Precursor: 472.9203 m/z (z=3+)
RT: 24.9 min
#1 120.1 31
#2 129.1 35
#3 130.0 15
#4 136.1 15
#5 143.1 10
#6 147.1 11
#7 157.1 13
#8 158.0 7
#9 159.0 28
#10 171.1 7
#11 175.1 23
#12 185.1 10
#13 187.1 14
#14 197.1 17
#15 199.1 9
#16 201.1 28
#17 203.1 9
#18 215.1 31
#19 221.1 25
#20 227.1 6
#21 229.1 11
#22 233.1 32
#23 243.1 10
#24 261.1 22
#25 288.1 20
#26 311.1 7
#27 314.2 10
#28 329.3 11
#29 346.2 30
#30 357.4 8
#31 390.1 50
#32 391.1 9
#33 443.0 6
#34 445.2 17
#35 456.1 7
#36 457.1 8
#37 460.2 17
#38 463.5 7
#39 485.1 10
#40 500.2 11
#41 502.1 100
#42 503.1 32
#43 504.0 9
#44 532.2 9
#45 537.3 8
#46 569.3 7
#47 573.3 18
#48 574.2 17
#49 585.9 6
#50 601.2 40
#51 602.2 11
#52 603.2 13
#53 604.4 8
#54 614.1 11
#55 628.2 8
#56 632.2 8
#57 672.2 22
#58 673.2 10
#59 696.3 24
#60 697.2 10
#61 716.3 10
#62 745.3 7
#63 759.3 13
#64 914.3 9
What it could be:
* ELPYEIAVGVNGR [0.99]
Modifications: none | Backbone bonds with an ion: 9 of 12 | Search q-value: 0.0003 | Protein match: Exosome complex component RRP40 (Rrp40, Q8IPX7) | Protein positions: 178-190 | Taxon: Drosophila melanogaster | Precursor neutral mass: 1415.739 Da
Ions assigned:
m/z 136.1: imm Y
m/z 175.1: y1
m/z 215.1: a2
m/z 243.1: b2
m/z 346.2: y3
m/z 445.2: y4
m/z 485.1: b4-H2O or y5-NH3
m/z 502.1: y5
m/z 601.2: y6
m/z 602.2: y6+i
m/z 632.2: b5
m/z 672.2: y7
m/z 673.2: y7+i
m/z 745.3: b6
m/z 914.3: y9

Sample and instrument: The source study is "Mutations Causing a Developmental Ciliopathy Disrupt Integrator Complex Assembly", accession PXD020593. Species in the dataset: Drosophila melanogaster and Homo sapiens. Protease used: trypsin. The measurements were made on Orbitrap Fusion. Low-resolution MS/MS; allow 0.5 m/z on fragment masses.